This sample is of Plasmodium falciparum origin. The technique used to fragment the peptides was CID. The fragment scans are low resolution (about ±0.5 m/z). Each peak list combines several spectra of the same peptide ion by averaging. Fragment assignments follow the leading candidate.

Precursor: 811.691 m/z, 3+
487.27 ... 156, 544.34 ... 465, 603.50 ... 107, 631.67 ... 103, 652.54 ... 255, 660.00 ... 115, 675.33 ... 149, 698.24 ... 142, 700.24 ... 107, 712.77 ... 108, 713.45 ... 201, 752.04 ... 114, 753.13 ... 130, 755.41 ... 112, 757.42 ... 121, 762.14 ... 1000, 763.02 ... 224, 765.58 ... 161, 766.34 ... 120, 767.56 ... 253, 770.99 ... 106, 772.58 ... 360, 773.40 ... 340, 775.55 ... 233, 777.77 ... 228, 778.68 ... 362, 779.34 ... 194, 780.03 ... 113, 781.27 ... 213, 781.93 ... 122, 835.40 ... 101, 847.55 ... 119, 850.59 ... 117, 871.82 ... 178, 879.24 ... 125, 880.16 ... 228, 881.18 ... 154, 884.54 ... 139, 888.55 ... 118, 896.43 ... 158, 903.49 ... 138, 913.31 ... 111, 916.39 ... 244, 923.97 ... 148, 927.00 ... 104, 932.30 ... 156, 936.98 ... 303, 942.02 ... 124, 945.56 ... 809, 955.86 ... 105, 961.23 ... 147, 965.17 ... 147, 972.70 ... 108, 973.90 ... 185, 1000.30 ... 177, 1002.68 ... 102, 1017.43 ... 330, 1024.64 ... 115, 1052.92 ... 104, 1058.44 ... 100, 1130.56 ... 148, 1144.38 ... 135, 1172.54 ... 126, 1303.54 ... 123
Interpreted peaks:
* 487.27 = y4
* 544.34 = y5
* 675.33 = y6
* 903.49 = y8
* 1017.43 = y9
* 1130.56 = y10
* 631.67 = y11++
* 1058.44 = b8
* 1172.54 = b9
* 1303.54 = b10
* 652.54 = b10++
* 880.16 = b14++
* 603.50 = b10-H3PO4++
* 660.00 = b11-H3PO4++
* 896.43 = b15-H3PO4++
* 945.56 = b15++ or b7
* 965.17 = y17-H3PO4++ or b16-H2O++
* 973.90 = b16++ or b17-H3PO4++
* 778.68 = parent-H3PO4+++
Top hit: RYSDT(+79.97)LELNMLNNNMGPNEK [fair, 70%]; else RYS(+79.97)DTLELNMLNNNMGPNEK [speculative, 25%]
Same sequence; the site is what is uncertain.